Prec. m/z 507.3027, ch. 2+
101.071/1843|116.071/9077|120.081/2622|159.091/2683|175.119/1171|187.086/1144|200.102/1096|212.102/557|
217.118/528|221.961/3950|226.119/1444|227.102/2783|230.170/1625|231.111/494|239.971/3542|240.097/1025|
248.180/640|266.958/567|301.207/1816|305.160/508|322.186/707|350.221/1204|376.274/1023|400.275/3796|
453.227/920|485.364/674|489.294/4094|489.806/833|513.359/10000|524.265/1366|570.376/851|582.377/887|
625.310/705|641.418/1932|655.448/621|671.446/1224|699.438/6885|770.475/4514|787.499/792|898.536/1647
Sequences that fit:
- [TMT6plex]-AVLWAQP	secure
Mods: a TMT 6/10/11-plex tag on the N-terminus
Calculated monoisotopic mass: 1012.5909 Da
Matched intensity: 61%
Backbone bonds with an ion: 6 of 6
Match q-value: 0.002
Organism: Mus musculus
Residues whose order the peaks leave open: none
Fragment annotation: imm Q at 101.071, y1 at 116.071, imm W at 159.091, int. AQ at 200.102, y2-H2O at 226.119, y2-NH3 at 227.102, tag ion at 230.170, b1 at 301.207, b2 at 400.275, a3 at 485.364, b3 at 513.359, a4 at 671.446, b4 at 699.438, b5 at 770.475, b6 at 898.536

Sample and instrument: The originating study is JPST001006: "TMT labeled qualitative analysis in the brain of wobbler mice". The sample under study is from Mus musculus. Recorded for this sample: material: brain; tmt mix: wobbler and wild type; fraction: 5. Proteolysis was carried out with trypsin. Acquisition was done on Q Exactive.